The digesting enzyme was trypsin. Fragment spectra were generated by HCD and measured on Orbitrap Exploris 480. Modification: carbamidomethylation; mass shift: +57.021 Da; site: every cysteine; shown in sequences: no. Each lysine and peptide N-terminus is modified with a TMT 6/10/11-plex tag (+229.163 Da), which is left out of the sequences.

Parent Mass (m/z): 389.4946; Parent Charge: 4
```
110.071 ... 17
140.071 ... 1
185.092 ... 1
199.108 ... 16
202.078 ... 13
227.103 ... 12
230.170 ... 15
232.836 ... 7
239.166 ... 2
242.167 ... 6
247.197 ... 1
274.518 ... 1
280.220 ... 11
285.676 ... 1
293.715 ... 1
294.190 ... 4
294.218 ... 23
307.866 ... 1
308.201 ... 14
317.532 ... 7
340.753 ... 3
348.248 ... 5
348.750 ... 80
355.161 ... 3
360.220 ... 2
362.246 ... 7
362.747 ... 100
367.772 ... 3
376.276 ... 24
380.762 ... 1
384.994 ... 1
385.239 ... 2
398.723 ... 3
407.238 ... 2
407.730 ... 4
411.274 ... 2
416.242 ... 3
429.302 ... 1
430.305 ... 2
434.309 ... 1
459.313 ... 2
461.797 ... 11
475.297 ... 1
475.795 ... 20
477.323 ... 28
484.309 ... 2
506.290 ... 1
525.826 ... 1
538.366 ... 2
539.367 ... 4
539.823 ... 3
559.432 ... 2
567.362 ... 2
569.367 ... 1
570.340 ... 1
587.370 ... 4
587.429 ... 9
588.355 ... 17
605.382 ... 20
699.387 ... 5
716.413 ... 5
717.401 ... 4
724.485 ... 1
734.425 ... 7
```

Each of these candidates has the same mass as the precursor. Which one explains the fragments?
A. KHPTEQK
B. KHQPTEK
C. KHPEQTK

C, KHPEQTK.

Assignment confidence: almost certain
Peak labels:
110.071 imm H
199.108 int. PE-CO
227.103 int. PE
230.170 whole tag
239.166 y2++
242.167 b2+++
274.518 b3+++
294.190 y3-H2O++
294.218 b1++
317.532 b4+++
355.161 int. PEQ
360.220 b5+++
362.747 b2++
376.276 y1
384.994 prec-H2O++++
385.239 prec-NH3++++
407.238 y5-H2O++
407.730 y5-NH3++
411.274 b3++
416.242 y5++
459.313 y2-H2O
475.795 b4++
477.323 y2
539.823 b5++
559.432 a1
587.370 y3-H2O
587.429 b1
588.355 y3-NH3
605.382 y3
716.413 y4-H2O
717.401 y4-NH3
724.485 b2
734.425 y4